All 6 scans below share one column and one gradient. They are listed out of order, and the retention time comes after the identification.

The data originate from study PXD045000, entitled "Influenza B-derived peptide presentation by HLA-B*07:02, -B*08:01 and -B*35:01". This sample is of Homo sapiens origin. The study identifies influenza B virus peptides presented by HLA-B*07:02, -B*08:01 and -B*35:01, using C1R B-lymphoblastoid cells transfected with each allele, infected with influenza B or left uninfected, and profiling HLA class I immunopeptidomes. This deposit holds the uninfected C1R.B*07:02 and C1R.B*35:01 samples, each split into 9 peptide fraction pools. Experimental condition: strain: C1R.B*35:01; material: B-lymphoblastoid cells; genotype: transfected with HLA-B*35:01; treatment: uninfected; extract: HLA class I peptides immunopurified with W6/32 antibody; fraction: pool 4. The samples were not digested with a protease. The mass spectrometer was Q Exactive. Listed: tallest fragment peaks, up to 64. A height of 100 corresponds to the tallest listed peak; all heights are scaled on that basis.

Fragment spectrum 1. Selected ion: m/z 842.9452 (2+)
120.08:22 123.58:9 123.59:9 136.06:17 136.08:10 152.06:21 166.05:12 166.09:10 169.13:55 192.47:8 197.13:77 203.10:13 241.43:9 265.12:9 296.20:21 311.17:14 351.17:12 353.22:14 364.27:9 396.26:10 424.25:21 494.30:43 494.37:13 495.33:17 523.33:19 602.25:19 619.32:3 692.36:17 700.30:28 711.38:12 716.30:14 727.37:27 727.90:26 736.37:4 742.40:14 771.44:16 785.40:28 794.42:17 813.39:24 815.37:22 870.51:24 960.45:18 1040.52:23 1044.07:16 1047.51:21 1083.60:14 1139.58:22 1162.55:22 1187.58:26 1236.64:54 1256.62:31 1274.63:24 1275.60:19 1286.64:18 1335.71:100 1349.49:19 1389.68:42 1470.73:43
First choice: VPVGGLSFLVNHDFSP (confidence 99%)
Assigned peaks: y2 (203.10) | y5 (602.25) | y6 (716.30) | y7 (815.37) | y10 (1162.55) | y13 (1389.68) | b2 (197.13) | b3 (296.20) | b4 (353.22) | b6 (523.33) | b9 (870.51) | b11 (1083.60) | b13 (1335.71) | b15(2+) (785.40) | y14-18 (1470.73) | y14-17(2+) (736.37) | a2 (169.13) | a6 (495.33) | PVGGL internal (424.25) | imm. F (120.08)
Recorded at 72.8 min

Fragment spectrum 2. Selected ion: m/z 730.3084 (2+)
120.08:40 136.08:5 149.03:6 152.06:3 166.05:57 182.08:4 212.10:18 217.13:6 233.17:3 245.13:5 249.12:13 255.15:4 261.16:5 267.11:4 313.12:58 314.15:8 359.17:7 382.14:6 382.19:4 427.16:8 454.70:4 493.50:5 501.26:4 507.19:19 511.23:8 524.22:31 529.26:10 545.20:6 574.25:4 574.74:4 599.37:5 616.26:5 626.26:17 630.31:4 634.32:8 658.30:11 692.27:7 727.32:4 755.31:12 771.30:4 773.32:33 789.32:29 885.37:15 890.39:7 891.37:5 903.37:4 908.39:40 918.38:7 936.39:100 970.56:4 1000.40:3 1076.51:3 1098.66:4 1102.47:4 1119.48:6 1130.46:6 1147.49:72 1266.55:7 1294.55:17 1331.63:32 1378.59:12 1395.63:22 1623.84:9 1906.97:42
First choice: FPFHEDYPNFM[Oxidation] (confidence 98%)
Assigned peaks: y1 (166.05) | y2 (313.12) | y3 (427.16) | y4 (524.22) | b2 (245.13) | b4 (529.26) | b5 (658.30) | b6 (773.32) | b7 (936.39) | b9 (1147.49) | b9(2+) (574.25) | b10 (1294.55) | y2-64 (249.12) | y4-17 (507.19) | b6-18 (755.31) | b7-18 (918.38) | b9-17 (1130.46) | a2 (217.13) | a4 (501.26) | a5 (630.31) | a7 (908.39) | a10 (1266.55) | PN internal (212.10) | HE internal (267.11) | PNF internal (359.17) | HED internal (382.14) | PFH internal (382.19) | HEDY internal (545.20) | PFHED internal (626.26) | PFHEDY internal (789.32) | imm. F (120.08) | imm. Y (136.08)
Recorded at 58.5 min

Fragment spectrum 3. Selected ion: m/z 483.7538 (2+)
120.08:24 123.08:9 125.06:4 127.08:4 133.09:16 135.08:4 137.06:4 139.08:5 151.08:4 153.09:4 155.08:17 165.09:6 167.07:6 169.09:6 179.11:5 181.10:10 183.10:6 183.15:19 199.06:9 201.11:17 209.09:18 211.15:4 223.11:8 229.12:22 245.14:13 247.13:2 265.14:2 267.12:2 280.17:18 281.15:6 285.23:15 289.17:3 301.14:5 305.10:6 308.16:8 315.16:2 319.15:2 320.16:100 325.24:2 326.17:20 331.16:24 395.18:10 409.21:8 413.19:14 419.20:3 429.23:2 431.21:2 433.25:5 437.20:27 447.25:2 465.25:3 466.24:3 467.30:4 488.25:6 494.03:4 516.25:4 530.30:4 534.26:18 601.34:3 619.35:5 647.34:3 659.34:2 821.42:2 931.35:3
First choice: [Gln->pyro-Glu]-QPVEPLPGF (confidence 99%)
Assigned peaks: y2 (223.11) | y3 (320.16) | y4 (433.25) | y5 (530.30) | y6 (659.34) | b2 (209.09) | b3 (308.16) | b4 (437.20) | b5 (534.26) | b6 (647.34) | b4-18 (419.20) | b5-18 (516.25) | a2 (181.10) | a3 (280.17) | a4 (409.21) | a6 (619.35) | PVE internal (326.17)
Recorded at 77.8 min

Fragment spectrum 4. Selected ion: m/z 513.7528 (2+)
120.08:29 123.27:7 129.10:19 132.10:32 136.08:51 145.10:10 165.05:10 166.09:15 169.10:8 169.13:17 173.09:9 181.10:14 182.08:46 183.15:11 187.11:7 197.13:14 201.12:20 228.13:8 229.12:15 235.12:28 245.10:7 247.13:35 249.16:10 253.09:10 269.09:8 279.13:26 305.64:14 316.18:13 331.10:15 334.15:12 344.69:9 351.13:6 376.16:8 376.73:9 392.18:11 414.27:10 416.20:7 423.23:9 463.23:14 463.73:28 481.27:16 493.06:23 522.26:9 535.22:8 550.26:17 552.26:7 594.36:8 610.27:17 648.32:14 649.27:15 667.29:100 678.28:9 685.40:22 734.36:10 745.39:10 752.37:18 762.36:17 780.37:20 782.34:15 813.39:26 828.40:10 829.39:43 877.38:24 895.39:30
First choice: HPVEM[Oxidation]GLDL (confidence 99%)
Assigned peaks: y1 (132.10) | y2 (247.13) | b2 (235.12) | b4 (463.23) | b5 (610.27) | b5(2+) (305.64) | b6 (667.29) | b6(2+) (334.15) | b7 (780.37) | b8 (895.39) | y2-18 (229.12) | b3-18 (316.18) | b6-18 (649.27) | b7-18 (762.36) | b8-18 (877.38) | a7 (752.37) | VEM[Oxidation] internal (376.16)
Recorded at 39.5 min

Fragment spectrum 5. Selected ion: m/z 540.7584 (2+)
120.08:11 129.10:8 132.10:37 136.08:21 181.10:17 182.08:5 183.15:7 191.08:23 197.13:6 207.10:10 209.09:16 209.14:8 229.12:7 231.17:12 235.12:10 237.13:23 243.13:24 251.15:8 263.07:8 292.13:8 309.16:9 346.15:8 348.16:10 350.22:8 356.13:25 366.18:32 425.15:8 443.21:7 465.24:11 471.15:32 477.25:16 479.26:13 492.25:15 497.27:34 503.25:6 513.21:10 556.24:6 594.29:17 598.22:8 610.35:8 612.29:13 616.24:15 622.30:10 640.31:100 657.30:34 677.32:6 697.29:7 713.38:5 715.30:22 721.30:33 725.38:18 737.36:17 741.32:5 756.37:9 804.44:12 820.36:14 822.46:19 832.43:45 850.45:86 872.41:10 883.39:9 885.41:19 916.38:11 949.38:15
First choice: [Gln->pyro-Glu]-QPM[Oxidation]DIHVEL (confidence 99%)
Assigned peaks: y1 (132.10) | y4 (497.27) | y5 (610.35) | y6 (725.38) | y7 (872.41) | b2 (209.09) | b3 (356.13) | b4 (471.15) | b6 (721.30) | b7 (820.36) | y2-18 (243.13) | y4-18 (479.26) | b2-18 (191.08) | b3-64 (292.13) | b6-64 (657.30) | b7-64 (756.37) | b8-64 (885.41) | a2 (181.10) | IHV internal (350.22) | DIH internal (366.18) | DIHV internal (465.24) | M[Oxidation]DIH internal (513.21)
Looks chimeric with: HPEIYPLVL (2+, m/z 540.81): y2 (231.17) | b2 (235.12) | b4 (477.25) | b5 (640.31) | b6 (737.36) | b7 (850.45)
Recorded at 62.7 min

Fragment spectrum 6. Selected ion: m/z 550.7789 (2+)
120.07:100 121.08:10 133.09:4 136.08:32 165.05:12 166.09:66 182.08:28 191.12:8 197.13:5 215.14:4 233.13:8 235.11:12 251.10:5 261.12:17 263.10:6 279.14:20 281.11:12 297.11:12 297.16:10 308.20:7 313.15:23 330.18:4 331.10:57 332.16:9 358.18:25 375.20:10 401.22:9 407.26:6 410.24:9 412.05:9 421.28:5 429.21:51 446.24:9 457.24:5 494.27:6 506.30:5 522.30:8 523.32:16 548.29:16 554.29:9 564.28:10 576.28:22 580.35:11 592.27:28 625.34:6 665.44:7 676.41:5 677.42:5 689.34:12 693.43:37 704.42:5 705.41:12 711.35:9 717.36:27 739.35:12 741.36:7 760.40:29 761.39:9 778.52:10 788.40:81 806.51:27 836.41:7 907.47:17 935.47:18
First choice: YPVPPYAFF (confidence 99%)
Assigned peaks: y1 (166.09) | y2 (313.15) | y6 (741.36) | b2 (261.12) | b4 (457.24) | b5 (554.29) | b6 (717.36) | b7 (788.40) | b8 (935.47) | a2 (233.13) | a7 (760.40) | a8 (907.47) | PYA internal (332.16) | PPY internal (358.18) | PPYA internal (429.21) | PPYAF internal (576.28) | imm. Y (136.08)
Recorded at 76.8 min